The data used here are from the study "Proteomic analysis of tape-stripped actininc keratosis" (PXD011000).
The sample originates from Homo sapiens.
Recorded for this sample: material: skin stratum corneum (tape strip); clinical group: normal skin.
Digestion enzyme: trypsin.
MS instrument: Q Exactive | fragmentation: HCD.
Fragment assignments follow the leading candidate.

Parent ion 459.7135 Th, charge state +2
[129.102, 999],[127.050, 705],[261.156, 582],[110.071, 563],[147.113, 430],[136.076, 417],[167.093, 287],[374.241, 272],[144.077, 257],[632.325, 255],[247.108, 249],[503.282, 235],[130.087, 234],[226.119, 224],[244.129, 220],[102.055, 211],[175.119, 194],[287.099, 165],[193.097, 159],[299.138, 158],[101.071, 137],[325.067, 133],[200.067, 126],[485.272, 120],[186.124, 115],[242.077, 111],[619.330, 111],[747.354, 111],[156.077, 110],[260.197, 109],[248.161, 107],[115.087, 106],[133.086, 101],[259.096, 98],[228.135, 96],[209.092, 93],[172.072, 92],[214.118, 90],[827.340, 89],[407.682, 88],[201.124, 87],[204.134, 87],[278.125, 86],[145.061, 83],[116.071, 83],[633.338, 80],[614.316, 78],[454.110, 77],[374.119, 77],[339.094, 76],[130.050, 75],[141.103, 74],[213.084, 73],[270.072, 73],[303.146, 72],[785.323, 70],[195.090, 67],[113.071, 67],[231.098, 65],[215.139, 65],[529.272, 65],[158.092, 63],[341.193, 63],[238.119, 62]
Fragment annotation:
ion	m/z
y1	147.11
y2	261.16
y3	374.24
y4	503.28
y5	632.33
y6	747.35
b1	172.07
b2	287.10
y1-H2O	129.10
y1-NH3	130.09
y2-NH3	244.13
y4-H2O	485.27
y5-H2O	614.32
b2-NH3	270.07
a1	144.08
int(DEE)	374.12
immonium E	102.06
Candidate sequences:
#1 [Carbamidomethyl]-NDEELNK (90%)
Calculated mass: 917.4090 Da; Mass error: +3.7 ppm; Intensity explained: 41%; Bond coverage: 6 of 6